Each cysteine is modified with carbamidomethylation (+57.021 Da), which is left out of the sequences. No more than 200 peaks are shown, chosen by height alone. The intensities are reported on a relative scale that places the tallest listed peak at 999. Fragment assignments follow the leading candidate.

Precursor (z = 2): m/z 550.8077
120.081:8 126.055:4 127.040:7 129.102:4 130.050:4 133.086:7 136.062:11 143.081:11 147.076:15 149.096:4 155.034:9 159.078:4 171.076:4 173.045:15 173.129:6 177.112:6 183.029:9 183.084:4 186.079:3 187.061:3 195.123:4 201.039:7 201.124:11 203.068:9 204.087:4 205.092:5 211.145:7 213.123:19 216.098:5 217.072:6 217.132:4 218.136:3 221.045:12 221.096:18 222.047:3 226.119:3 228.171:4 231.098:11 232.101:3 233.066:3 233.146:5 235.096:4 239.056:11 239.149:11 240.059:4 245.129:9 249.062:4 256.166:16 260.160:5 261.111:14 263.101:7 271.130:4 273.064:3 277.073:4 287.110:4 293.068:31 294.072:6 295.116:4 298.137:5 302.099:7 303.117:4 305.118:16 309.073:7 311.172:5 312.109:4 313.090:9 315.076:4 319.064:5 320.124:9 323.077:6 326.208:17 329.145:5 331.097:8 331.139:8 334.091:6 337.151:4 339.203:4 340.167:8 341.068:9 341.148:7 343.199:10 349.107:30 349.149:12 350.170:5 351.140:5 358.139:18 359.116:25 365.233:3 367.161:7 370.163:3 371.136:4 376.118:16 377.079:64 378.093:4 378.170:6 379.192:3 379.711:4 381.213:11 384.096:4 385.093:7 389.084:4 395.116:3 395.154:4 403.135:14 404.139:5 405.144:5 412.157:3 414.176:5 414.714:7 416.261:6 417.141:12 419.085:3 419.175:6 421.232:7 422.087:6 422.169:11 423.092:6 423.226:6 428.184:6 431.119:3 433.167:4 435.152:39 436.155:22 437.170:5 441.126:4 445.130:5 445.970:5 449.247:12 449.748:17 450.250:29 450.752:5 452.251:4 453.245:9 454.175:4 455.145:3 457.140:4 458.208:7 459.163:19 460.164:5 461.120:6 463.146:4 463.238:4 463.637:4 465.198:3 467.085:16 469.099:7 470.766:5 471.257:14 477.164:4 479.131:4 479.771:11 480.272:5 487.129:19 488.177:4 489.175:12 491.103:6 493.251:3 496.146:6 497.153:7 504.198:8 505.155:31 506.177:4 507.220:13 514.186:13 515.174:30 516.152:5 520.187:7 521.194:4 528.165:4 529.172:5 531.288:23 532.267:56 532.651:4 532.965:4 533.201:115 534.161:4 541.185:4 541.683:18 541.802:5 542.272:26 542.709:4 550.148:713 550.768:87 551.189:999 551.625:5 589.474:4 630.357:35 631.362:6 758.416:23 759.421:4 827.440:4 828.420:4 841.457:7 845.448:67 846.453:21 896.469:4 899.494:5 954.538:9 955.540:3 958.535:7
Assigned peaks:
147.076	y1 +Q
260.160	y2 +L
416.261	y3 +R
531.288	y4 +D
630.357	y5 +V
758.416	y6 +Q
379.711	y6^2
845.448	y7 +S
423.226	y7^2
958.535	y8 +I
479.771	y8^2
143.081	b2 +AA
256.166	b3 +I
343.199	b4 +S
471.257	b5 +Q
841.457	b8 +VDR
421.232	b8^2
954.538	b9 +L
130.050	y1-17
827.440	y7-18
828.420	y7-17
414.714	y7-17^2
470.766	y8-18^2
453.245	b5-18
228.171	a3
541.802	prec-18^2
480.272	y8^2 isotope
631.362	y5 isotope
759.421	y6 isotope
846.453	y7 isotope
955.540	b9 isotope
Sequences that fit:
1. AAISQVDRLQ (almost certain, 99%)
Modified residues: none
Chemical formula: C46H81N15O16
Calculated monoisotopic mass: 1099.5986 Da
Matched intensity: 10%
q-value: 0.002
Protein match: Clathrin light chain A (CLTA, P09496)
Organism: Homo sapiens
Precursor neutral mass: 1099.601 Da

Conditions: The sample was prepared from Homo sapiens. Sample conditions: strain: A375; material: melanoma cells; extract: MHC class I immunopeptides (mild acid elution); method: Orbitrap Astral, data dependent acquisition. There was no protease digestion in this experiment. The method of fragmentation was HCD.